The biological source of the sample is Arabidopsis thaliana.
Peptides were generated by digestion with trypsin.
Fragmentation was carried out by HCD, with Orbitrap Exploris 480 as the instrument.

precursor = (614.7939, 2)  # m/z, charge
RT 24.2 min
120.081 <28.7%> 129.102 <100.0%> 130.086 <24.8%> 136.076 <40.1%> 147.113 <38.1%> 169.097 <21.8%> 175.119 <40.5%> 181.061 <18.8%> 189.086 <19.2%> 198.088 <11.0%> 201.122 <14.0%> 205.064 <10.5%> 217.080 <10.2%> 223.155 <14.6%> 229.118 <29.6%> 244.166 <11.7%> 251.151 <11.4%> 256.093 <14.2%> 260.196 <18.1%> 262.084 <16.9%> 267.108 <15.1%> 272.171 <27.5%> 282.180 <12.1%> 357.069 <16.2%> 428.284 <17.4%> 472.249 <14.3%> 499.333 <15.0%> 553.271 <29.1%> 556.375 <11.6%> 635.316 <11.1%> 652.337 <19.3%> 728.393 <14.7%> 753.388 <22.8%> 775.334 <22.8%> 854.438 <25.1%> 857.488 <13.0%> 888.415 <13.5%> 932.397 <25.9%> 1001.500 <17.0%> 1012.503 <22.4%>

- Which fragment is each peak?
  175.119: y1 +R
553.271: y5
652.337: y6 +V
753.388: y7 +T
854.438: y8 +T
1012.503: y10 +GT
217.080: b2 +DT
635.316: y6-17
256.093: b3-18
189.086: a2
120.081: imm F

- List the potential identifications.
  DTGTTTVSSGFR, 0.99

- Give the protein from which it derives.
  Inositol polyphosphate multikinase alpha (IPK2a, Q9LY23), residues 122 to 133 (shared; other genes: 2).

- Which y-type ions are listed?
  y1, y5, y6, y7, y8 and y10.

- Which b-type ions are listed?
  b2.